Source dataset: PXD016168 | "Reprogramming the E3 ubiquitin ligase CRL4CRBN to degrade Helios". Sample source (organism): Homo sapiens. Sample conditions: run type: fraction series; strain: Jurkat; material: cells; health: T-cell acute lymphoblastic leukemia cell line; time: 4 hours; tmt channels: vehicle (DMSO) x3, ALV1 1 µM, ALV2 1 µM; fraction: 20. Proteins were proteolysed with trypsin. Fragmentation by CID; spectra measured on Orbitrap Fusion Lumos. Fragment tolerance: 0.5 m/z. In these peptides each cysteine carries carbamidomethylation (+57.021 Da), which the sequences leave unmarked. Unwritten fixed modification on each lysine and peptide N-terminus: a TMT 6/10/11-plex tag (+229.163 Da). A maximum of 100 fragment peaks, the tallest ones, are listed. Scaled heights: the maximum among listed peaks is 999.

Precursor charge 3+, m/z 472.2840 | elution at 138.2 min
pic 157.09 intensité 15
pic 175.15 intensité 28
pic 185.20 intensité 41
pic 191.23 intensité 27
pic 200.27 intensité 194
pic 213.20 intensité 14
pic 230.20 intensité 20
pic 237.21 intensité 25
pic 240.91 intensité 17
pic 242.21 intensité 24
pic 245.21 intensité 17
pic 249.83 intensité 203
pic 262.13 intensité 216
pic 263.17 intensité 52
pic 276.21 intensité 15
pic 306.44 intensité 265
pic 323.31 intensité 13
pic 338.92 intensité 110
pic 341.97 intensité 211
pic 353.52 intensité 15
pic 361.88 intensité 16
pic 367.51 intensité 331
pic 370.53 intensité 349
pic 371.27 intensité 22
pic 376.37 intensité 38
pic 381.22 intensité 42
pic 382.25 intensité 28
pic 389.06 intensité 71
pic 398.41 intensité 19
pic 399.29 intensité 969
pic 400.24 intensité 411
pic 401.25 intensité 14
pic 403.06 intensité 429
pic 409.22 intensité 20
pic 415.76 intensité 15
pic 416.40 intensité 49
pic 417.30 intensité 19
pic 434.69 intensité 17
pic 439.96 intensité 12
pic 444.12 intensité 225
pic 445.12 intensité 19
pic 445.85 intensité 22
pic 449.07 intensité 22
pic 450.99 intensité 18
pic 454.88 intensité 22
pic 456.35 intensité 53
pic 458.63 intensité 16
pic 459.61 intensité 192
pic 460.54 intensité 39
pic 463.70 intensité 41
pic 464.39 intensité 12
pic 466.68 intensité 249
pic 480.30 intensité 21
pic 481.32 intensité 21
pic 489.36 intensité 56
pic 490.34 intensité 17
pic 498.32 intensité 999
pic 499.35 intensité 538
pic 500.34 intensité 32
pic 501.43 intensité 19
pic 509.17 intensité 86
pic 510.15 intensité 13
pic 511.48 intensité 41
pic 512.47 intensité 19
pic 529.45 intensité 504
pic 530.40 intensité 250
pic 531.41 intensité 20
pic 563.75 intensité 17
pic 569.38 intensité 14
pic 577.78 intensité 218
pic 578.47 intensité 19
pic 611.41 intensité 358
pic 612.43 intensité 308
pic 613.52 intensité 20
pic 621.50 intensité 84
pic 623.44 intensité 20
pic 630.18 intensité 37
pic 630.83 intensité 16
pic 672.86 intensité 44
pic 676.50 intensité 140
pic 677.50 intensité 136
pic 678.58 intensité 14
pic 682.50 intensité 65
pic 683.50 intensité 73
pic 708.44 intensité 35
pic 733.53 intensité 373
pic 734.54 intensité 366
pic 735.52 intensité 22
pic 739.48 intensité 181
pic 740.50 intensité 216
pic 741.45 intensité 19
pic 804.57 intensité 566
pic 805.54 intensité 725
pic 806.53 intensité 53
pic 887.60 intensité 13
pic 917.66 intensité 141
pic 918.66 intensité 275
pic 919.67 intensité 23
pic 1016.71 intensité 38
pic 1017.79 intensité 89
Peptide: VSLFGALVHSR
Probability: 0.99
Mods: only the fixed ones | Formula: C62[13C]4H108N17[15N]O16 | Calculated mass: 1413.8295 Da | Protein: Gamma-tubulin complex component 6 (TUBGCP6, Q96RT7) | Residues: 212-222 | Observed mass: 1413.830 Da | Residues whose order the peaks leave open: V1-S2
Annotated peaks: 175.15 y1 | 262.13 y2 | 399.29 y3 | 200.27 y3^2 | 498.32 y4 | 249.83 y4^2 | 611.41 y5 | 306.44 y5^2 | 682.50 y6 | 341.97 y6^2 | 739.48 y7 | 370.53 y7^2 | 444.12 y8^2 | 416.40 b2 | 529.45 b3 | 676.50 b4 | 338.92 b4^2 | 733.53 b5 | 367.51 b5^2 | 804.57 b6 | 403.06 b6^2 | 917.66 b7 | 459.61 b7^2 | 1016.71 b8 | 509.17 b8^2 | 577.78 b9^2 | 381.22 y3-H2O | 480.30 y4-H2O | 481.32 y4-NH3 | 511.48 b3-H2O | 466.68 parent-H2O^3 | 417.30 b2 M+1 | 512.47 b3-H2O M+1